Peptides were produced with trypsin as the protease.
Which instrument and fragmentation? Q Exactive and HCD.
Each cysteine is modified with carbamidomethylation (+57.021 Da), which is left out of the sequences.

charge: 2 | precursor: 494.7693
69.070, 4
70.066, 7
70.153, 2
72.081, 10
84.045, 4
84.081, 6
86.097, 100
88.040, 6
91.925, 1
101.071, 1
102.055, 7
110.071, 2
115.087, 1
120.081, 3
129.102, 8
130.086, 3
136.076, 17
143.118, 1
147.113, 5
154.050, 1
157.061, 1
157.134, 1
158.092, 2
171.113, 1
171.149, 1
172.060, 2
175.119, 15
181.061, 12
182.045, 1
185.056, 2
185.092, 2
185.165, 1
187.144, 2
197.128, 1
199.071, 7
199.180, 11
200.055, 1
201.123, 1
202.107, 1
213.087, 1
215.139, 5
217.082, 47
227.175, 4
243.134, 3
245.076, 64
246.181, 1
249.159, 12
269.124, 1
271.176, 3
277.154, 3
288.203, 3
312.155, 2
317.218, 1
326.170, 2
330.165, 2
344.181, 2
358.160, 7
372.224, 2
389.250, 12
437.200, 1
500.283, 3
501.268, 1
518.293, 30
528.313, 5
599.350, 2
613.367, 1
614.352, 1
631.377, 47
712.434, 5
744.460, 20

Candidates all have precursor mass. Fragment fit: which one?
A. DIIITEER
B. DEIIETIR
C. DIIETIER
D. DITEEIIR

Final answer: B, DEIIETIR.

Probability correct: 0.99
Ion assignments:
imm(L/I)	86.097
b2	245.076
y5	631.377
a2	217.082
y4	518.293
y6	744.460
y1	175.119
y3	389.250
int. II-CO	199.180
imm(E)	102.055
b3	358.160
a1	88.040
int. TI	215.139
imm(E-H2O)	84.045
int. II	227.175
y4-H2O	500.283
y2-NH3	271.176
int. EI	243.134
y2	288.203
int. TI-CO	187.144
y3-NH3	372.224
y1-NH3	158.092
a3	330.165
int. IET-H2O	326.170
int. IET	344.181
int. TI-H2O	197.128
y5-NH3	614.352
y4-NH3	501.268
y5-H2O	613.367